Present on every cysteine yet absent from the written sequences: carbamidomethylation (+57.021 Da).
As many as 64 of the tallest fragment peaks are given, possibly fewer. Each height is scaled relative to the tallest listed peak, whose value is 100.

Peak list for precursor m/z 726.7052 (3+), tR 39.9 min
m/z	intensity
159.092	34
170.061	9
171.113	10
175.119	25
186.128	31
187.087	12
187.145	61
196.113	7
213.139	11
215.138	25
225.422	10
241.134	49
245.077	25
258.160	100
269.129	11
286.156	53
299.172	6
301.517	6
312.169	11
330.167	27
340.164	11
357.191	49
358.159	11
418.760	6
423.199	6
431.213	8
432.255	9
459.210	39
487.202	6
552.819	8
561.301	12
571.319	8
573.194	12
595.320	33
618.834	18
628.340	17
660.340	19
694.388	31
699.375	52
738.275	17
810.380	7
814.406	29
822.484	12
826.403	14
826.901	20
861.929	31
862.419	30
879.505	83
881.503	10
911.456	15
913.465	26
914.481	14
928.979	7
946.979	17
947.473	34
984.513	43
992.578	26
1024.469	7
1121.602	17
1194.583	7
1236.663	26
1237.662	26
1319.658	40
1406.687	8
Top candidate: WVAVAGSTSPTHAVDAGPGLER
Estimated probability: 0.99
PTMs: none; Formula: C95H148N28O31; Calculated monoisotopic mass: 2177.0865 Da; Error: +3.3 ppm; Intensity explained: 46%; Precursor neutral mass: 2177.094 Da
Interpreted peaks: imm W 159.092, internal VA 171.113, y1 175.119, a2 258.160, b2 286.156, internal AVAG 299.172, b3 357.191, internal SPTH 423.199, y5 571.319, y6 628.340, y13^2 660.340, y7 699.375, y8 814.406, y17^2 826.403, y17^2 M+1 826.901, y18^2 861.929, y19^2 911.456, y9 913.465, b20-H2O^2 928.979, y20^2 946.979, y20^2 M+1 947.473, y10 984.513, b12 1194.583, y13 1319.658, y14 1406.687
Looks chimeric with: TLDEIGKVYGVTR, 2+, precursor 725.90. Ions: b2 215.138, b3 330.167, y4 432.255, b4 459.210, y5 595.320, y6 694.388, y7 822.484, y8 879.505, y11 1236.663

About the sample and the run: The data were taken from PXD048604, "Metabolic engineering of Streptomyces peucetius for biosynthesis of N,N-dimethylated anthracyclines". The sample was sourced from Streptomyces peucetius subsp. caesius. Proteolysis: trypsin. Setup: Q Exactive HF, HCD.